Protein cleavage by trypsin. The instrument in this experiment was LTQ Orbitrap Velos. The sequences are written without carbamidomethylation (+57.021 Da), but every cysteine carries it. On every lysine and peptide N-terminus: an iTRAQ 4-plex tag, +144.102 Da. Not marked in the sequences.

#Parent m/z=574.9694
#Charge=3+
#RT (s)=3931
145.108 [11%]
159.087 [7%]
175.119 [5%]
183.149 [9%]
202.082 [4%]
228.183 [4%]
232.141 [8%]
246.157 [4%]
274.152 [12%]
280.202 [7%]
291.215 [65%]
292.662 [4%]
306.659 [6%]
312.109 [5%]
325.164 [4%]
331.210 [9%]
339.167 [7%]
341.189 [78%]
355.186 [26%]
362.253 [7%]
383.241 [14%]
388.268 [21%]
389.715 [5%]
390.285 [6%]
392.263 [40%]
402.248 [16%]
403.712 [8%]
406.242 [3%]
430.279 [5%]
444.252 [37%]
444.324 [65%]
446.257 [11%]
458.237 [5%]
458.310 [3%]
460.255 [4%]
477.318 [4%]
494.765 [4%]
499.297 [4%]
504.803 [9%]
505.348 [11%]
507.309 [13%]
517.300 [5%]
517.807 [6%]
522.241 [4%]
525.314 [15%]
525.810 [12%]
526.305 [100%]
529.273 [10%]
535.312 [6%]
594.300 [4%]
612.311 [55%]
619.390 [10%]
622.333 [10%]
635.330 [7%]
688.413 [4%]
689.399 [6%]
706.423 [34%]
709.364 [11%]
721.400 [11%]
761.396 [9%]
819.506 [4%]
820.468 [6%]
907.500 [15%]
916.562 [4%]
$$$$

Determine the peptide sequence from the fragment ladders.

The precursor appears at m/z 574.9694 with charge 3+; its neutral mass is 1721.886 Da.

Stepping through the y ions from the C-terminus, beginning from water plus a proton (19.018):
y1 291.215: +272.197 = K(+144.10)
y2 392.263: +101.048 = T
y3 505.348: +113.085 = L/I
y4 619.390: +114.042 = N
y5 706.423: +87.033 = S
y6 819.506: +113.083 = L/I
y7 916.562: +97.056 = P
Interval from the last y ion to the full peptide (MH+): 806.33 = a gap, left open

b series, read from the N-terminus, beginning at a proton (1.007):
b1 274.152: +273.145 = E with the terminal +144.10
b3 458.237: +184.085 = possibly P + S
b4 529.273: +71.036 = A

The complement of y 916.562 lies 278.07 from b 529.273: possibly M + M(+15.99)

Sequence with mass gaps: E[184.085 Da]A[278.07 Da]PLSNLTK. I and L are not distinguished.

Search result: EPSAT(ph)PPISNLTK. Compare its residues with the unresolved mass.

184.085 Da is PS, whose residues add up to 184.085.
278.07 Da is T(ph)P, whose residues add up to 278.067.
Peptide mass: 1721.884 Da (calculated).

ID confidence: 99%
Marked peaks:
intact tag	145.108
a1	246.157
b1	274.152
y1	291.215
y2	392.263
b3	458.237
y3	505.348
y8 2+	507.309
b4	529.273
b5-H3PO4	612.311
y4	619.390
y5-H2O	688.413
y5-NH3	689.399
y5	706.423
b6-H3PO4	709.364
y6	819.506
y7	916.562